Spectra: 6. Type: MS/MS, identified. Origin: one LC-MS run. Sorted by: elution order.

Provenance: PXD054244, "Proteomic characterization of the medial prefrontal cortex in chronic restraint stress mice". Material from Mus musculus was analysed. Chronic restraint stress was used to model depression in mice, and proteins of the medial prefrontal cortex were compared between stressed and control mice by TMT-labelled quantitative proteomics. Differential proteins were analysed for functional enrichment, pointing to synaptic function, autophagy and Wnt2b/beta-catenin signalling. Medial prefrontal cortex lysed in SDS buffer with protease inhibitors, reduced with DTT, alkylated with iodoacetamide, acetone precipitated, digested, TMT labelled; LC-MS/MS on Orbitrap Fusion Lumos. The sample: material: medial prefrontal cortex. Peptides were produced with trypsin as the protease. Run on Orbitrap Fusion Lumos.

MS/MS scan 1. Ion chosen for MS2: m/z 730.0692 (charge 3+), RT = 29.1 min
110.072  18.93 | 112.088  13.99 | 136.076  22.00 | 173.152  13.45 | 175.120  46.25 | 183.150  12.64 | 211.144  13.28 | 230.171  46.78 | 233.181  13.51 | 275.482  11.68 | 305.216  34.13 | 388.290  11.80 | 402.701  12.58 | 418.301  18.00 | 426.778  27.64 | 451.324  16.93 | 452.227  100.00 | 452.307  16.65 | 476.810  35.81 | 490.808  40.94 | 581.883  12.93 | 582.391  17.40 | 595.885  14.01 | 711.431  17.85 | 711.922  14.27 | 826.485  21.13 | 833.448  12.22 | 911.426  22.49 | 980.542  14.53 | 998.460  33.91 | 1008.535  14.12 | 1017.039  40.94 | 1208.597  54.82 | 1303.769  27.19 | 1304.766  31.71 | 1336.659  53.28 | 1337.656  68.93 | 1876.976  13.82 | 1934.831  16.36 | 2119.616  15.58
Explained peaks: 175.12 y1, 452.23 y3, 911.43 y8, 998.46 y9, 1208.60 y11, 1336.66 y13, 426.78 b2 2+, 490.81 b4 2+, 112.09 immonium R-NH3, 136.08 immonium Y, 305.22 intact tag, 1337.66 y13 M+1
Possible peptides: {"[TMTpro]-K[TMTpro]DGAPLSSGISDYNR": 0.90}
Precursor error: +3.5 ppm
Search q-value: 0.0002
Residues the ladder does not order: K1-D2, G3-A4, P5-L6, S8-D12, Y13-N14

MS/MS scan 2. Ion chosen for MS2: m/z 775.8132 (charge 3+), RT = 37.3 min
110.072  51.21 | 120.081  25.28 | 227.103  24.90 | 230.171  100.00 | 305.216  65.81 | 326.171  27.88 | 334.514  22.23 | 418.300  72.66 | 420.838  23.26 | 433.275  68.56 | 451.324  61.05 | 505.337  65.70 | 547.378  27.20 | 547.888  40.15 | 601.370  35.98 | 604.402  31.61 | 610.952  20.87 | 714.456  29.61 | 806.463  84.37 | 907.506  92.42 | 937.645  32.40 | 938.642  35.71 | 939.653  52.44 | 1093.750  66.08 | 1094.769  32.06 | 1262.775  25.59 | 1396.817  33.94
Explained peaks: 451.32 y1, 1093.75 y4, 547.38 y4 2+, 418.30 b1, 505.34 b2, 604.40 b3, 806.46 b5, 907.51 b6, 227.10 int PE, 326.17 int PEV, 305.22 intact tag
Possible peptides: {"[TMTpro]-ISVSDTPEVPIK[TMTpro]K[TMTpro]": 0.99}
Precursor error: +1.8 ppm
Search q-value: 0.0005
Residues the ladder does not order: S4-D5, P7-V9, P10-K12

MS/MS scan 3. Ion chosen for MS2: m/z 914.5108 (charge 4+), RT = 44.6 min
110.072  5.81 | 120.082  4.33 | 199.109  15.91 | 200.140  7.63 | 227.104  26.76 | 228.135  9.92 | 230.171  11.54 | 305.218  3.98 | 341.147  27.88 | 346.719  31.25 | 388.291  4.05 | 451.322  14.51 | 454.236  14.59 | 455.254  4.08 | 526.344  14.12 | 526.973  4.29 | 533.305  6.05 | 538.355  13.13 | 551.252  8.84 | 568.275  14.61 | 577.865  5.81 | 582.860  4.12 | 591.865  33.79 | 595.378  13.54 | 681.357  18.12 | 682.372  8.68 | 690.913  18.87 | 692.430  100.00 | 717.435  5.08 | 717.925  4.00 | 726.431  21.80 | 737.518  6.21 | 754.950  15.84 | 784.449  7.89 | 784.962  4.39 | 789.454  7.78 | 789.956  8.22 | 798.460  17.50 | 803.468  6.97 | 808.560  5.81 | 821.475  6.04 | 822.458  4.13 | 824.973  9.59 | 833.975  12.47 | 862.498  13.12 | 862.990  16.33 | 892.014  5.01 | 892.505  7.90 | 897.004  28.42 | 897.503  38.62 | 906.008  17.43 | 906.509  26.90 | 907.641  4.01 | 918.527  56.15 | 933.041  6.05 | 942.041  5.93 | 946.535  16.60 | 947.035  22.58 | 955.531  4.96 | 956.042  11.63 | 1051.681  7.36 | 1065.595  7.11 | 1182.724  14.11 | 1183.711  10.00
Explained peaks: 451.32 y1, 538.36 y2, 595.38 y3, 692.43 y4, 346.72 y4 2+, 821.48 y5, 918.53 y6, 1065.60 y7, 533.31 y7 2+, 737.52 b1, 808.56 b2, 1051.68 b5, 526.34 b5 2+, 1182.72 b6, 591.87 b6 2+, 690.91 b8 2+, 726.43 b9 2+, 754.95 b10 2+, 798.46 b11 2+, 833.98 b12 2+, 862.50 b13 2+, 906.01 b14 2+, 803.47 y5-H2O, 582.86 b6-H2O 2+, 717.44 b9-H2O 2+, 717.93 b9-NH3 2+, 789.45 b11-H2O 2+, 789.96 b11-NH3 2+, 824.97 b12-H2O 2+, 897.00 b14-H2O 2+, 897.50 b14-NH3 2+, 946.54 b15-H2O 2+, 947.04 b15-NH3 2+, 199.11 int PT, 200.14 int NL-CO, 227.10 int PE, 228.14 int NL, 341.15 int PEN, 568.28 int PENLN, 681.36 int PENLNL, 120.08 immonium F, 305.22 intact tag, 906.51 b14 2+ M+1
Possible peptides: {"[TMTpro]-K[TMTpro]AVGSMPTAGSAGSVPENLNLFPEPGSK[TMTpro]": 0.99}
Precursor error: +6.3 ppm
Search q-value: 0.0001
Residues the ladder does not order: V3-S5, P7-T8, V15-L21

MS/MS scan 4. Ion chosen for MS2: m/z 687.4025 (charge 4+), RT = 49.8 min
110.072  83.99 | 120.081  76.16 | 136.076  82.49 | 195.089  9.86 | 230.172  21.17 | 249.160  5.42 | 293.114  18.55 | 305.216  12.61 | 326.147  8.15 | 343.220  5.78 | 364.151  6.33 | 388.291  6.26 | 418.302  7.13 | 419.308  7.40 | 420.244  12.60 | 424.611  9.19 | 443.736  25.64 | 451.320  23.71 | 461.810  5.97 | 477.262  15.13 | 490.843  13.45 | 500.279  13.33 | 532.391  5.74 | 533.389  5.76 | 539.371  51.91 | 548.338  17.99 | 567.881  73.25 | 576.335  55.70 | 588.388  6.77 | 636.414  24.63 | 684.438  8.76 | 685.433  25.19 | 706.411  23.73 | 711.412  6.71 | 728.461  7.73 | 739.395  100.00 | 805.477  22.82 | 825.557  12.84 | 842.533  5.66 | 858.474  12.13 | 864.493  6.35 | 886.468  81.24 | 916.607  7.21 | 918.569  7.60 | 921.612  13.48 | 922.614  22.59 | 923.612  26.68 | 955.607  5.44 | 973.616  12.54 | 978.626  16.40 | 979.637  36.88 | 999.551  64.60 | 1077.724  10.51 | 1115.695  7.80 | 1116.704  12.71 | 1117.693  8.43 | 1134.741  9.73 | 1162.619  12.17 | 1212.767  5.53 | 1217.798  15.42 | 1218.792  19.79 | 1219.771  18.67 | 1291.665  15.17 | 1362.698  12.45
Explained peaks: 451.32 y1, 490.84 y3 2+, 1077.72 y4, 539.37 y4 2+, 1134.74 y5, 567.88 y5 2+, 636.41 y6 2+, 424.61 y6 3+, 728.46 y8 2+, 420.24 b1, 477.26 b2, 576.34 b3, 739.40 b4, 886.47 b5, 999.55 b6, 1162.62 b7, 1291.67 b8, 1362.70 b9, 684.44 y7-NH3 2+, 548.34 a3, 858.47 a5, 195.09 int HG, 293.11 int YE, 364.15 int YEA, 110.07 immonium H, 120.08 immonium F, 136.08 immonium Y, 305.22 intact tag
Possible peptides: {"[TMTpro]-DGVYFLYEALHGPPK[TMTpro]K[TMTpro]": 0.99}
Precursor error: +4.9 ppm
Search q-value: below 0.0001
Residues the ladder does not order: P14-K15

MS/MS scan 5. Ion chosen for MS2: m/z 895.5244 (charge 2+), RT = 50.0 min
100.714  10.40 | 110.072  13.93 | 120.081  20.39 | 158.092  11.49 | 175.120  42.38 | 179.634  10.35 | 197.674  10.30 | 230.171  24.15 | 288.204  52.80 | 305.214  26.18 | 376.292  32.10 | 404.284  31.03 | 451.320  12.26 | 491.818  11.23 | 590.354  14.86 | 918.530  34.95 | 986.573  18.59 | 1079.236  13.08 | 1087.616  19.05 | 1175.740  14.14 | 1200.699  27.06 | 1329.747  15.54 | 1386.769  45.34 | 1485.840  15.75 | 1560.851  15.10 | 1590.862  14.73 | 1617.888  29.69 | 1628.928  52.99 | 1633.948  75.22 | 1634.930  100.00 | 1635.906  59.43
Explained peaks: 175.12 y1, 288.20 y2, 986.57 y8, 1087.62 y9, 1200.70 y10, 1329.75 y11, 1386.77 y12, 404.28 b1, 590.35 b3, 918.53 b6, 158.09 y1-NH3, 1485.84 b11-NH3, 376.29 a1, 305.21 intact tag
Possible peptides: {"[TMTpro]-VGELTNLTQIELR": 0.99}
Precursor error: +4.0 ppm
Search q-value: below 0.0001
Residues the ladder does not order: L7-E11

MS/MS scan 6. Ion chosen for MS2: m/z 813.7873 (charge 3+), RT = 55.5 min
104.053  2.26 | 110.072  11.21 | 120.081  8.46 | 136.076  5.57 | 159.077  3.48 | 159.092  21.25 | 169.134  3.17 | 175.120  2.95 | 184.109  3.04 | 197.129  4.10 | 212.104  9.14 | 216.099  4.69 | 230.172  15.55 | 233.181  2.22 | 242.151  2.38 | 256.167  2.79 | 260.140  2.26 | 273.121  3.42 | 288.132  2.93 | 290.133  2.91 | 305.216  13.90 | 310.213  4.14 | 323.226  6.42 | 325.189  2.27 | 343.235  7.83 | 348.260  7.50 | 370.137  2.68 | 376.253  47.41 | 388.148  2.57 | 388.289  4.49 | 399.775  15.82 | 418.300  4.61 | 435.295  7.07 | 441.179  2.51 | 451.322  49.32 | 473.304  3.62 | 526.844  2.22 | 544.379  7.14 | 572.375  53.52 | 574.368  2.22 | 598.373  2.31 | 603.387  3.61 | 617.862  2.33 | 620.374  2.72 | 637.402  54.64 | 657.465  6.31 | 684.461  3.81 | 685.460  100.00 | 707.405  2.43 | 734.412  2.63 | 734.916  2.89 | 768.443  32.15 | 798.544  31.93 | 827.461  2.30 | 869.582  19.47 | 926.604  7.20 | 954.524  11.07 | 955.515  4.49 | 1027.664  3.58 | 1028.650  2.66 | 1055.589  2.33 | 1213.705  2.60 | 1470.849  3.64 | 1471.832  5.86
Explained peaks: 451.32 y1, 637.40 y2, 768.44 y3, 954.52 y4, 376.25 b1, 473.30 b2, 572.38 b3, 685.46 b4, 798.54 b5, 869.58 b6, 926.60 b7, 620.37 y2-NH3, 348.26 a1, 544.38 a3, 657.47 a4, 159.08 int GT, 169.13 int PV-CO, 197.13 int PV, 216.10 int NT, 242.15 int LAG, 273.12 int GNT, 310.21 int PVL, 388.15 int DGNT, 104.05 immonium M, 159.09 immonium W, 305.22 intact tag
Possible peptides: {"[TMTpro]-APVLLAGTADGNTWMWK[TMTpro]": 0.99}
Precursor error: +5.1 ppm
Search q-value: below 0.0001
Residues the ladder does not order: T8-T13